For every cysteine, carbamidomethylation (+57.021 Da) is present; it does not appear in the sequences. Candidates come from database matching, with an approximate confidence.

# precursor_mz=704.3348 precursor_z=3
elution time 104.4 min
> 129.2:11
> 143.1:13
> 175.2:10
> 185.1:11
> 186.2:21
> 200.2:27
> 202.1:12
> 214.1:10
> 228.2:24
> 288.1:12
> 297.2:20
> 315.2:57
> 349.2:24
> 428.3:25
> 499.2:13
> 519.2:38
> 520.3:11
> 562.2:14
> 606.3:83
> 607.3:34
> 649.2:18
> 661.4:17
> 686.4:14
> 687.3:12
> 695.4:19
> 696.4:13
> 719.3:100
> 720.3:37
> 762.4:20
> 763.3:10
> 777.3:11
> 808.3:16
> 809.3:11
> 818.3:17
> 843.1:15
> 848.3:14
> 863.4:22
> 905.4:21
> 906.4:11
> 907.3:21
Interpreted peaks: y3 +SSR (349.2); y5 +GI (519.2); y6 +S (606.3); y7 +I (719.3); y8 +V (818.3); y9 +S (905.4); b2 +NS (202.1); b3 +L (315.2); b4 +L (428.3); b5 +A (499.2); b3-H2O (297.2); y1 or y3++ (175.2); y5 iso1 (520.3); y6 iso1 (607.3); y7 iso1 (720.3); y9 iso1 (906.4)
Assignment: NSLLAGGDDDTM[+15.9949]SVISGISSR
Reliability: 99%
Mods: oxidation on M12; Theoretical neutral mass: 2109.9848 Da; Matched intensity: 58%; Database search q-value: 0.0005; Precursor neutral mass: 2109.983 Da

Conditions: Digestion: trypsin. Fragmentation method: HCD. The fragment scans are low resolution (about ±0.5 m/z).